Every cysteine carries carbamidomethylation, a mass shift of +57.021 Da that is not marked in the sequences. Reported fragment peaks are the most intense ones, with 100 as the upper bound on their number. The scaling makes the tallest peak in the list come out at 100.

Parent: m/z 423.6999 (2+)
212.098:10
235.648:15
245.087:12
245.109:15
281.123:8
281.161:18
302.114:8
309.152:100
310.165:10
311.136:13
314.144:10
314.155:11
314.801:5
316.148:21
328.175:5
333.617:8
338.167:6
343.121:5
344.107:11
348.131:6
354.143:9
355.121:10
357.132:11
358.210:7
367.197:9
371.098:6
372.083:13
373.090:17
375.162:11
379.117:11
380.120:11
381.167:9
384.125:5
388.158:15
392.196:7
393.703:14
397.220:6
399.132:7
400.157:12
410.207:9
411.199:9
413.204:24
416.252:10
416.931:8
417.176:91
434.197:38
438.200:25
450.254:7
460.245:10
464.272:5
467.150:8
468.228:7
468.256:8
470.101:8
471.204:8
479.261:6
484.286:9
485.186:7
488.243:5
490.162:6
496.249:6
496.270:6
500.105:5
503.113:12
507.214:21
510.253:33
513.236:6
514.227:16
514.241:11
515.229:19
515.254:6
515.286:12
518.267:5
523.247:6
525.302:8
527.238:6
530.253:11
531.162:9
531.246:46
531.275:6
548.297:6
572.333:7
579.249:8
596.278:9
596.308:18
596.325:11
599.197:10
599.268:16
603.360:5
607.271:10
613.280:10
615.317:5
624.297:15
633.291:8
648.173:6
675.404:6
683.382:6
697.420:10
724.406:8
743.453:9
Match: SVEPPNFG - good
Chemical formula: C38H55N9O13 | Precursor mass error: -7.9 ppm | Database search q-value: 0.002 | Protein's organism: Caulobacter vibrioides | Observed mass: 845.385 Da | Peptide ends: one end was not made by the enzyme
Marked peaks:
434.197	y4
531.246	y5 +P
316.148	b3 +SVE
413.204	b4 +P
510.253	b5 +P
624.297	b6 +N
417.176	y4-NH3
514.227	y5-NH3
607.271	b6-NH3
309.152	int(PPN)

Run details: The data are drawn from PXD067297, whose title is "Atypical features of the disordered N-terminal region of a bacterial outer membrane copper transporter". This sample is of Caulobacter vibrioides NA1000 origin. Proteolytic enzyme: trypsin. Recorded on timsTOF Pro.